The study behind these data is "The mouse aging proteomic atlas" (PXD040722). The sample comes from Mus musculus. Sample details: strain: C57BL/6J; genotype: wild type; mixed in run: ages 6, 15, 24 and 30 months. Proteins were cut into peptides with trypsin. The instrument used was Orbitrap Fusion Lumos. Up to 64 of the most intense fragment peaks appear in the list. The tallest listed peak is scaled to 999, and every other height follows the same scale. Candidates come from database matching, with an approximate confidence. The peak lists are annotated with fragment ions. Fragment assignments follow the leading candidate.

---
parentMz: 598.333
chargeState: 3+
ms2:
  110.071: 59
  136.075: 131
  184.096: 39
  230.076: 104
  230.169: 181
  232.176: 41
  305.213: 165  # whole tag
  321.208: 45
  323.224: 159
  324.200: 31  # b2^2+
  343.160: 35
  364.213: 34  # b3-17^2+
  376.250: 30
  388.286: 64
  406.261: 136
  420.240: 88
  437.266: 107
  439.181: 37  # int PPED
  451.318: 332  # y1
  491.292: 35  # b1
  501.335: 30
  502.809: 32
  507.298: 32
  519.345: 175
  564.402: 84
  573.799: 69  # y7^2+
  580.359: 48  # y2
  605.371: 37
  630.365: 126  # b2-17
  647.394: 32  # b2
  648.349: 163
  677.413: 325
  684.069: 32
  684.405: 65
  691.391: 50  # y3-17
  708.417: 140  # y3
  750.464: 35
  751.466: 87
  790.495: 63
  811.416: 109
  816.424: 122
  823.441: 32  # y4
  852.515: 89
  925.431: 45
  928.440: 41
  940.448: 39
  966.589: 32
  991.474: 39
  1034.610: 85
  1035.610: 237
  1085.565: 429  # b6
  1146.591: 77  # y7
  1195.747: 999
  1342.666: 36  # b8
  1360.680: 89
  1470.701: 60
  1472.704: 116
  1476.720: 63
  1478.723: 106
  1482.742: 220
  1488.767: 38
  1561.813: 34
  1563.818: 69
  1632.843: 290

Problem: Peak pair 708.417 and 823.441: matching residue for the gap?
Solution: It works out to 115.024, which fits aspartate (D) (residue mass 115.027).

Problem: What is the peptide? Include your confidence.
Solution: (tmtpro)-WRPPEDQEK(tmtpro), probability 99%

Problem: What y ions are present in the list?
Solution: y1, y2, y3, y4 and y7.

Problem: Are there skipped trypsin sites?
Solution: No site was missed.

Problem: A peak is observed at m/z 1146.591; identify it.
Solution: You are looking at y7 at m/z 1146.591, which corresponds to the last 7 residues (PPEDQEK), charge 1+.

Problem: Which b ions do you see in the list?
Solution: b1, b2, b6 and b8.